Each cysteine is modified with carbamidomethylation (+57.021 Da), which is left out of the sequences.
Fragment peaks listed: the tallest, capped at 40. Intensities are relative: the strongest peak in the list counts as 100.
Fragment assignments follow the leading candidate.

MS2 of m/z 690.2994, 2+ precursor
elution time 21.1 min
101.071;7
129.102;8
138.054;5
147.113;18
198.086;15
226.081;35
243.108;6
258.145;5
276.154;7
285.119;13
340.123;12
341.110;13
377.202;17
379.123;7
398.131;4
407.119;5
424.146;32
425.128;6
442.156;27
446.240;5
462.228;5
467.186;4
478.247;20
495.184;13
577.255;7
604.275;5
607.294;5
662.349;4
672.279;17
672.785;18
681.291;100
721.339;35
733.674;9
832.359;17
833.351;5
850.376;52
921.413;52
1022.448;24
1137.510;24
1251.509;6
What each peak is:
147.113  y1 +K
276.154  y2 +E
377.202  y3 +T
478.247  y4 +T
607.294  y5 +E
721.339  y6 +N
850.376  y7 +E
921.413  y8 +A
1022.448  y9 +T
1137.510  y10 +D
1251.509  y11 +N
243.108  b2 +QN
129.102  y1-H2O
258.145  y2-H2O
832.359  y7-H2O
833.351  y7-NH3
226.081  b2-NH3
340.123  b3-H2O
341.110  b3-NH3
442.156  b4-NH3
101.071  a1
681.291  parent-H2O^2+
Potential peptides: {"QNDTAENETTEK": 0.99}
Chemical formula: C53H86N16O27; Calculated monoisotopic mass: 1378.5848 Da; Precursor mass error: -0.4 ppm; Intensity explained: 74%; Bond coverage: 11 of 11; From protein: Caldesmon (CALD1, Q05682); Taxon: Homo sapiens; Precursor neutral mass: 1378.584 Da; Order not shown by the fragments: none

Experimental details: Sample organism: Homo sapiens. Sample conditions: strain: HCA2-hTert; material: primary fibroblasts; genotype: wild type; treatment: heavy SILAC labeling (13C6 Arg, 13C6 Lys); time: 4 days of labeling; medium: SILAC MEM with 15% dialyzed FBS; setting: confluent quiescent culture; fraction: 2. Note that fragmentation was by HCD.